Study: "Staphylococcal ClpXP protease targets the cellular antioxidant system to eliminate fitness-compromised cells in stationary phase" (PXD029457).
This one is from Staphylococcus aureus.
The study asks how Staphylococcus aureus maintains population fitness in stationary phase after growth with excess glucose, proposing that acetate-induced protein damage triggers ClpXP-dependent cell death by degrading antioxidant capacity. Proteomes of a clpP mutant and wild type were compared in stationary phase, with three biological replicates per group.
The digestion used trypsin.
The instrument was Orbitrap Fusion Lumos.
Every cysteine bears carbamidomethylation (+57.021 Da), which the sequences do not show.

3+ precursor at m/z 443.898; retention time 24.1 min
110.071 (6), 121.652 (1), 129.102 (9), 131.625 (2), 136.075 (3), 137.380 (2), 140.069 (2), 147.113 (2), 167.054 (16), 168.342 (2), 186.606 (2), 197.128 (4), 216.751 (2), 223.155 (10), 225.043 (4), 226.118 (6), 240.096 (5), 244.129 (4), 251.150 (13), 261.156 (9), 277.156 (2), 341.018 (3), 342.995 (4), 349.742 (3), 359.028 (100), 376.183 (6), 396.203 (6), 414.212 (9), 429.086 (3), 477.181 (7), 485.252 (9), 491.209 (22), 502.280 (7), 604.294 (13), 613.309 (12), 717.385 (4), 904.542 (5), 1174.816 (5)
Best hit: HIYAQIIDDNK (secure, 99%)
Modifications: none
Chemical formula: C59H92N16O19
Calculated monoisotopic mass: 1328.6725 Da
Cleavages seen: 9 of 10
From protein: Large ribosomal subunit protein uL18 (rplR, Q99S37)
Position in protein: 39-49
Peak assignments:
147.113  y1 +K
261.156  y2 +N
376.183  y3 +D
491.209  y4 +D
604.294  y5 +I
717.385  y6 +I
251.150  b2 +HI
414.212  b3 +Y
485.252  b4 +A
613.309  b5 +Q
129.102  y1-H2O
244.129  y2-NH3
396.203  b3-H2O
223.155  a2
110.071  H immonium
136.075  Y immonium